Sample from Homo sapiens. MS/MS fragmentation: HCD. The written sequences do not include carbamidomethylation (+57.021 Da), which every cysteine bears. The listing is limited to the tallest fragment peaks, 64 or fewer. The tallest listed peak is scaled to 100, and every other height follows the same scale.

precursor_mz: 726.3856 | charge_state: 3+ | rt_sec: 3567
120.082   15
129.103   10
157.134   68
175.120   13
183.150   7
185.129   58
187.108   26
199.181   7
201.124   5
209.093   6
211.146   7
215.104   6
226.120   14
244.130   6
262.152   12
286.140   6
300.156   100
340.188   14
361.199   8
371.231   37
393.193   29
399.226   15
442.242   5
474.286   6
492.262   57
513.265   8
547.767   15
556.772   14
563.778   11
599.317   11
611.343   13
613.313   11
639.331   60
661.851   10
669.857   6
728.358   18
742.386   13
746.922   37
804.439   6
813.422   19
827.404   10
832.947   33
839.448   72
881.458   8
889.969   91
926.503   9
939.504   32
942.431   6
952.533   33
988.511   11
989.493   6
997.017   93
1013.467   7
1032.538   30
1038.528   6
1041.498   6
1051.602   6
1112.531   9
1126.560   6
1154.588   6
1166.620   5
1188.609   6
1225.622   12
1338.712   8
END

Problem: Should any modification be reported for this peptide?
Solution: No modification to report.

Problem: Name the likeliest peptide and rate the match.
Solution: LADVNGDGLRDVLLSFVMSR [secure, 99%]

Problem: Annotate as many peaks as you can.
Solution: 300.156: b3, 997.017: y18²⁺, 889.969: y16²⁺, 839.448: y7, 157.134: a2, 639.331: y5, 185.129: b2, 492.262: y4, 371.231: a4, 746.922: y13²⁺, 952.533: y8, 832.947: y15²⁺, 939.504: y17²⁺, 1032.538: y19²⁺, 393.193: y3, 187.108: internal-DV-CO, 399.226: b4, 120.082: Imm-F, 175.120: y1, 262.152: y2, 1225.622: b12, 563.778: b11²⁺, 613.313: b12²⁺, 988.511: y18-NH3²⁺, 1338.712: b13, 513.265: b5, 881.458: y16-NH3²⁺, 1126.560: b11, 804.439: y14²⁺, 669.857: b13²⁺, 1051.602: y9, 215.104: internal-DV, 286.140: internal-ADV, 1166.620: y10, 201.124: internal-LS, 442.242: internal-DGLR

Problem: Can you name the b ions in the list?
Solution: b2, b3, b4, b5, b11, b12 and b13.